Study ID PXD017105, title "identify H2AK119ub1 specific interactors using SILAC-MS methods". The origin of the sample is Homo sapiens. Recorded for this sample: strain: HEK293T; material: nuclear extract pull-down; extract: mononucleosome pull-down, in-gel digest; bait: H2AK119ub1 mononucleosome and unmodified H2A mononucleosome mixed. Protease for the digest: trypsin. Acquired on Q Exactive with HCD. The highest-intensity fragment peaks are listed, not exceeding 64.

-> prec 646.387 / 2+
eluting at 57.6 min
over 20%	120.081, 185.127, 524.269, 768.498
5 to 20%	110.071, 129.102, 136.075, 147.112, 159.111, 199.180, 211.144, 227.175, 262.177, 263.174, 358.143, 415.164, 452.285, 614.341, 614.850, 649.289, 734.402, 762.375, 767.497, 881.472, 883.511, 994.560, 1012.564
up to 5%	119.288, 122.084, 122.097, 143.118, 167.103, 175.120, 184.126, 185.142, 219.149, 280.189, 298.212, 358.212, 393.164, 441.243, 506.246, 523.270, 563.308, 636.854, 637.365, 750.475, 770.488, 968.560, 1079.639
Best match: IR[Label:13C(6)15N(4)]EDPLFIIR[Label:13C(6)15N(4)] (firm)
PTMs: a heavy SILAC label on R2 and a heavy SILAC label on R10; Elemental formula: C47[13C]12H98N8[15N]8O15; Calculated mass: 1290.7563 Da; Bonds covered: 7 of 9; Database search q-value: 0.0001; Protein: Pre-mRNA-splicing factor CWC25 homolog (CWC25, Q9NXE8); Position in protein: 134-143; Protein's organism: Homo sapiens; Neutral mass: 1290.759 Da
Fragment assignments:
y6 768.498
b4 524.269
y1 185.127
F immonium 120.081
b2-17 263.174
b7 881.472
y8 1012.564
int. II-28 199.180
b8 994.560
int. PL 211.144
b6 734.402
int. II 227.175
y7 883.511
int. PLF 358.212
y2 298.212
b7^2+ 441.243